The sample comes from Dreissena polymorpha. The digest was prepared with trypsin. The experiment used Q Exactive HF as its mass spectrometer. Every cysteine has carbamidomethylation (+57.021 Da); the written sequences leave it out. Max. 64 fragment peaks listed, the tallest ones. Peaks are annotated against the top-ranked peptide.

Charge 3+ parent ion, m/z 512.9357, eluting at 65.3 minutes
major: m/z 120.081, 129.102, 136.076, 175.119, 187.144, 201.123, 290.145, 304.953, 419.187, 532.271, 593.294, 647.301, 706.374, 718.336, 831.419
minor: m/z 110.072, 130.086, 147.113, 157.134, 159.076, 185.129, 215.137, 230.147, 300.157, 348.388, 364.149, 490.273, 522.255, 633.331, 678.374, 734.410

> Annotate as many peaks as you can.
718.336 (y6); 532.271 (y4); 175.119 (y1); 647.301 (y5); 706.374 (b6); 831.419 (y7); 136.076 (Y immonium); 593.294 (b5); 290.145 (y2); 419.187 (y3); 364.149 (internal YEA); 157.134 (internal AI-CO); 300.157 (internal IAD); 230.147 (b2); 522.255 (b4); 185.129 (internal AI)

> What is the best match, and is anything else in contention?
  TKYEAIIADLEDR (99%)

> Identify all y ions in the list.
y1, y2, y3, y4, y5, y6 and y7.